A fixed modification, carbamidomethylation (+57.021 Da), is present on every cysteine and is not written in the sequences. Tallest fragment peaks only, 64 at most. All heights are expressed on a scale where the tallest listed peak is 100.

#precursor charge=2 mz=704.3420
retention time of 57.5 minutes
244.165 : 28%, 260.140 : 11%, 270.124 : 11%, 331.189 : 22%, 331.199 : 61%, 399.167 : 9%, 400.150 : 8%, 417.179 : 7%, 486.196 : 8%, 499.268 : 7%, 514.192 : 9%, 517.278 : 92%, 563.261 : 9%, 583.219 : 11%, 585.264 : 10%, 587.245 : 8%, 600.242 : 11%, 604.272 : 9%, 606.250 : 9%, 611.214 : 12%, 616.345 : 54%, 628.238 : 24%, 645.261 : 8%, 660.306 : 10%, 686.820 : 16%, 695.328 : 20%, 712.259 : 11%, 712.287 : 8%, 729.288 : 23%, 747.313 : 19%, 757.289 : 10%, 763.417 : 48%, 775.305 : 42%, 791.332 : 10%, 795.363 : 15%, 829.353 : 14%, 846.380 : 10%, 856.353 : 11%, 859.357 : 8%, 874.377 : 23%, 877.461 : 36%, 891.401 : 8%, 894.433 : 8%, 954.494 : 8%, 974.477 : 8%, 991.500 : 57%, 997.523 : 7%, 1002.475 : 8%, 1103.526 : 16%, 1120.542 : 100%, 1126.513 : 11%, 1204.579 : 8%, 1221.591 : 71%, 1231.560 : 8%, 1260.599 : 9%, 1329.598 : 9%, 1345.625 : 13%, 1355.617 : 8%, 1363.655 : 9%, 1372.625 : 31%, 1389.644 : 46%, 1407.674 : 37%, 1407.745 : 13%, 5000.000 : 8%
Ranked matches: {"WTENNFVWSPK": 0.99}
Modified residues: none | Chemical formula: C67H90N16O18 | Calculated monoisotopic mass: 1406.6619 Da | Precursor error: +5.4 ppm | Matched intensity: 62% | Bonds covered: 9 of 10 | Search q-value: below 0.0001
Explained peaks: 244.165 -> y2, 331.199 -> y3, 517.278 -> y4, 616.345 -> y5, 763.417 -> y6, 877.461 -> y7, 991.500 -> y8, 1120.542 -> y9, 1221.591 -> y10, 417.179 -> b3, 645.261 -> b5, 891.401 -> b7, 499.268 -> y4-18, 974.477 -> y8-17, 1103.526 -> y9-17, 270.124 -> b2-18, 399.167 -> b3-18, 514.192 -> b4-17, 628.238 -> b5-17, 775.305 -> b6-17, 874.377 -> b7-17, 260.140 -> a2, 695.328 -> prec-18^2+, 1407.674 -> prec

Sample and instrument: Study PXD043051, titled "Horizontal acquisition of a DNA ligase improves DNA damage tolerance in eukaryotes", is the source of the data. Source species: Adineta vaga. Recorded for this sample: material: whole animal soluble protein extract. Cleaved with trypsin. For these measurements the instrument was timsTOF Pro.